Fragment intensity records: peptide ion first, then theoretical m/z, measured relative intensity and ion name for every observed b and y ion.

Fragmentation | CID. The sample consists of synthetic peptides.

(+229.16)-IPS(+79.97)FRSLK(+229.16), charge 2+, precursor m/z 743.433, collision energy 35
343.254 83 b1
376.276 56 y1
440.307 3 b2
489.360 57 y2
499.257 2 b6(2+)
523.784 100 y6(2+)
555.799 14 b7(2+)
572.310 13 y7(2+)
576.392 8 y3
607.305 2 b3
732.493 2 y4
754.374 1 b4
879.561 15 y5
910.475 3 b5
1046.560 20 y6
1110.591 3 b7
1143.612 23 y7

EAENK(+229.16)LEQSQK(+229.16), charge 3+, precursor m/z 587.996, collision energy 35
201.087 3 b2
252.671 1 y2(2+)
296.187 4 y3(2+)
330.130 4 b3
360.216 21 y4(2+)
376.276 100 y1
401.219 18 b5(2+)
424.737 13 y5(2+)
444.173 10 b4
457.761 28 b6(2+)
481.279 18 y6(2+)
504.334 57 y2
522.282 54 b7(2+)
629.827 33 b9(2+)
659.908 6 y7(2+)
693.857 16 b10(2+)
716.930 28 y8(2+)
719.425 93 y4
781.451 3 y9(2+)
801.430 10 b5
848.468 33 y5
914.514 15 b6
961.552 7 y6
1043.557 12 b7
1171.616 3 b8

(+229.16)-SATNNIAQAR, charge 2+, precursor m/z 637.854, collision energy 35
246.156 13 y2
279.672 3 y5(2+)
317.202 33 b1
374.215 10 y3
388.239 27 b2
393.714 10 y7(2+)
444.238 6 y8(2+)
445.252 36 y4
489.287 17 b3
558.336 22 y5
603.330 35 b4
672.379 25 y6
717.373 95 b5
786.422 23 y7
830.457 100 b6
887.469 36 y8
901.494 80 b7
958.506 53 y9
1029.553 47 b8
1100.590 47 b9

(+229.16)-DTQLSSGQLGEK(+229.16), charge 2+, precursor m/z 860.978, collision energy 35
345.197 30 b1
376.276 51 y1
446.245 20 b2
505.318 15 y2
562.340 68 y3
574.303 64 b3
675.424 46 y4
687.387 68 b4
688.883 13 y11(2+)
774.419 45 b5
803.482 11 y5
918.473 14 b7
947.536 51 y7
1034.568 100 y8
1046.532 52 b8
1147.652 41 y9
1159.616 40 b9
1216.637 12 b10
1275.711 14 y10
1345.680 37 b11
1376.758 35 y11

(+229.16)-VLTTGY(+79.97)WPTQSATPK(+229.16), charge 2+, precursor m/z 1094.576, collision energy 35
329.239 7 b1
376.276 48 y1
442.323 17 b2
473.328 77 y2
529.806 4 y8(2+)
543.370 13 b3
574.376 9 y3
644.418 15 b4
645.413 11 y4
701.440 14 b5
732.445 29 y5
744.360 6 y10(2+)
823.395 7 y12(2+)
860.504 19 y6
873.919 9 y13(2+)
930.461 12 y14(2+)
944.469 32 b6
961.552 17 y7
1058.604 100 y8
1130.548 47 b7
1227.601 10 b8
1244.684 24 y9
1328.649 7 b9
1456.708 12 b10
1487.713 4 y10
1543.740 3 b11
1544.735 13 y11
1614.777 6 b12
1645.782 9 y12
1715.824 8 b13
1746.830 7 y13
1812.877 12 b14
1859.914 7 y14

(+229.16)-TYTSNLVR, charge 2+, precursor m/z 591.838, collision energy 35
175.119 29 y1
331.218 29 b1
494.281 29 b2
689.394 29 y6
796.404 100 b5
852.457 57 y7
909.488 100 b6
1008.556 100 b7

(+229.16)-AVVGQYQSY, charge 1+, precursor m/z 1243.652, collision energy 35
400.276 22 b2
499.344 34 b3
556.366 16 b4
560.235 1 y4
684.424 66 b5
745.315 1 y6
844.384 7 y7
847.488 64 b6
943.452 6 y8
975.546 100 b7
1062.578 65 b8

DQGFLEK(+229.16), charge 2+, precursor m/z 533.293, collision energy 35
244.093 14 b2
301.114 15 b3
376.276 50 y1
411.750 2 y5(2+)
448.183 29 b4
475.779 3 y6(2+)
505.318 100 y2
561.267 27 b5
618.402 87 y3
690.309 18 b6
765.471 10 y4
822.492 40 y5

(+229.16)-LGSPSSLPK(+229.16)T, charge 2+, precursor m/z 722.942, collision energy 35
343.254 40 b1
400.276 22 b2
479.792 1 y7(2+)
487.308 3 b3
551.819 2 y9(2+)
574.376 4 y3
584.361 8 b4
663.413 4 b9(2+)
671.393 22 b5
687.460 2 y4
758.425 2 b6
774.492 11 y5
861.524 10 y6
871.509 2 b7
958.577 3 y7
1045.609 31 y8
1102.631 100 y9